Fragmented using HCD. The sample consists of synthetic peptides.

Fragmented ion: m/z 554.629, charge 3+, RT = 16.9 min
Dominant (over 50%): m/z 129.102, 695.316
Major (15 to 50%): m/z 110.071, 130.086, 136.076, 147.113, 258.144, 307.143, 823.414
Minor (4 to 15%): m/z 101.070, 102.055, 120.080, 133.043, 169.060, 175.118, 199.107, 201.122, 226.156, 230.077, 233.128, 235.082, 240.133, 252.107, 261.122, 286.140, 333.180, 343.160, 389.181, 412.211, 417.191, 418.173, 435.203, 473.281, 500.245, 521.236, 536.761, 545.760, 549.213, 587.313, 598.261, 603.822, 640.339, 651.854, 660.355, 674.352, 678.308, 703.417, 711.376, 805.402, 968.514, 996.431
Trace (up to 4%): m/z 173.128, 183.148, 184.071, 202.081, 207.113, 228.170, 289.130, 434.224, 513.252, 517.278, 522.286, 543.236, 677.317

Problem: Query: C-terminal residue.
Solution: K = lysine.

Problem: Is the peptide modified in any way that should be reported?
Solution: No.

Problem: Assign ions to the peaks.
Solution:
147.113: y1 +K
333.180: y3 +GE
434.224: y4 +T
286.140: y5^2 +H
968.514: y8 +QRI
603.822: y10^2 +TH
660.355: y11^2 +I
230.077: b2 +ND
343.160: b3 +L
129.102: y1-H2O
130.086: y1-NH3
258.144: y2-H2O
417.191: y4-NH3
651.854: y11-NH3^2
677.317: b6-NH3
202.081: a2
101.070: Imm-Q
102.055: Imm-E
110.071: Imm-H

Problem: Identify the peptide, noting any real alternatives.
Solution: NDLITHQRIHTGEK
Confidence: 99%
Not ruled out: -

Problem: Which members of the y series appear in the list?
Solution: y1, y3, y4, y5, y8, y10 and y11.

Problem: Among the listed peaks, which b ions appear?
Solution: b2 and b3.